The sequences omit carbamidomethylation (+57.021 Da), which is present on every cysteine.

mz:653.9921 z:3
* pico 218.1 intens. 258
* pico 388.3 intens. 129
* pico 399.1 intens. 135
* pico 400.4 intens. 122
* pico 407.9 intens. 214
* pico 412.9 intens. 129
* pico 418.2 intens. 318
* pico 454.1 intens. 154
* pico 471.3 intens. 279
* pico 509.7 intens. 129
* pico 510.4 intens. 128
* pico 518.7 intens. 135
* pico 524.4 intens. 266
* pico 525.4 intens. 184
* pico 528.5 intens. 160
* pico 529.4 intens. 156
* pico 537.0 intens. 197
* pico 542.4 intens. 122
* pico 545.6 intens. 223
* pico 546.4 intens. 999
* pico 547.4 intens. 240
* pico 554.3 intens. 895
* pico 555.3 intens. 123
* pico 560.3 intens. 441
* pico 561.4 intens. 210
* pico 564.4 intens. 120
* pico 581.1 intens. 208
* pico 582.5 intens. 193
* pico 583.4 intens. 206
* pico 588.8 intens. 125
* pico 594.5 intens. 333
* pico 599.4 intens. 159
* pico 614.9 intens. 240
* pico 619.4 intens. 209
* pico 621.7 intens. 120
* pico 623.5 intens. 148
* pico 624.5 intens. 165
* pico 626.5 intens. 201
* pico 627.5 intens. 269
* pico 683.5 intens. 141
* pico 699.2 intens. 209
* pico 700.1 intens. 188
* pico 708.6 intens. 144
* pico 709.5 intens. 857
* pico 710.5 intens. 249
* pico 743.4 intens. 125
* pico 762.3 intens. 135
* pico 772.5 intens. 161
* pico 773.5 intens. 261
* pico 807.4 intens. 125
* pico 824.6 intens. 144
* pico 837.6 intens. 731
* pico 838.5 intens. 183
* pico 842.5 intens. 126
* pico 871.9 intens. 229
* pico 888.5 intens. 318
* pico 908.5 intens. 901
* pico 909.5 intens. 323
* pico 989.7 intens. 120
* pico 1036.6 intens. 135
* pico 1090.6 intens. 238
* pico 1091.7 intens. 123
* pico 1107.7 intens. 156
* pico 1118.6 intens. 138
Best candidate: not identified

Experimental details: The sample material stems from Homo sapiens. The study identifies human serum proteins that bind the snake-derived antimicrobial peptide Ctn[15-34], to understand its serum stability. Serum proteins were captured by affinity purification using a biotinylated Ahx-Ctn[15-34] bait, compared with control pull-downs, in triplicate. Conditions of this sample: material: serum; extract: affinity purification. Protein cleavage by trypsin. How were the spectra acquired? On LTQ Orbitrap Velos, using CID. Fragments were measured at unit resolution, so match them within 0.5 m/z.